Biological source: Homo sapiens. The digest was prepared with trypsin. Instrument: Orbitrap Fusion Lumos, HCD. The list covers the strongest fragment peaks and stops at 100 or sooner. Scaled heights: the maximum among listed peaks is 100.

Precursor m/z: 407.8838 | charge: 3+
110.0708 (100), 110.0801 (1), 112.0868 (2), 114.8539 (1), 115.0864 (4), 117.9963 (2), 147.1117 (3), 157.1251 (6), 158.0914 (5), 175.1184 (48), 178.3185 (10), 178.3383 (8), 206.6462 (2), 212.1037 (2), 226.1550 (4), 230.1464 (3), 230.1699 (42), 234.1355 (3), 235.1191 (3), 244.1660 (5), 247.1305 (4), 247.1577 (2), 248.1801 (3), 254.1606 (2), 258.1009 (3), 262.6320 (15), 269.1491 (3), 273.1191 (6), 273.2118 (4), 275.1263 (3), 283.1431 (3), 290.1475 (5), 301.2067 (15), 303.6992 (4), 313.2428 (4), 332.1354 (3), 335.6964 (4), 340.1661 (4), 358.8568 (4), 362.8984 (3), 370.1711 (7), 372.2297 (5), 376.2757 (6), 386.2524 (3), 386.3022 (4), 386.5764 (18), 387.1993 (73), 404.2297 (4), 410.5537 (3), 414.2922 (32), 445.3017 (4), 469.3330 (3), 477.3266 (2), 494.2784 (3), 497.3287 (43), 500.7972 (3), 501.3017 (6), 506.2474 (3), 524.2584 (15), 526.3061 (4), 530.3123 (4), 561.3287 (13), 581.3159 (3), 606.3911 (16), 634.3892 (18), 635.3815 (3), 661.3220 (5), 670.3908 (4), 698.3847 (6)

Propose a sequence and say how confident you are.
[+229.1629]-ALM[+15.9949]HHPDR
Confidence: 99%

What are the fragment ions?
{"175.1184": "y1", "290.1475": "y2", "387.1993": "y3", "524.2584": "y4", "262.6320": "y4++", "661.3220": "y5", "301.2067": "b1", "414.2922": "b2", "561.3287": "b3", "698.3847": "b4", "158.0914": "y1-NH3", "273.1191": "y2-NH3", "370.1711": "y3-NH3", "506.2474": "y4-H2O", "497.3287": "b3-CH4SO", "634.3892": "b4-CH4SO", "273.2118": "a1", "386.3022": "a2", "670.3908": "a4", "235.1191": "internal HP", "247.1305": "internal HH-CO", "275.1263": "internal HH", "110.0708": "H immonium", "112.0868": "R-NH3 immonium", "230.1699": "intact tag"}

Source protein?
DnaJ homolog subfamily C member 7 (DNAJC7, Q99615), residues 405 to 412.

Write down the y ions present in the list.
y1, y2, y3, y4 and y5.

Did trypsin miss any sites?
No, none.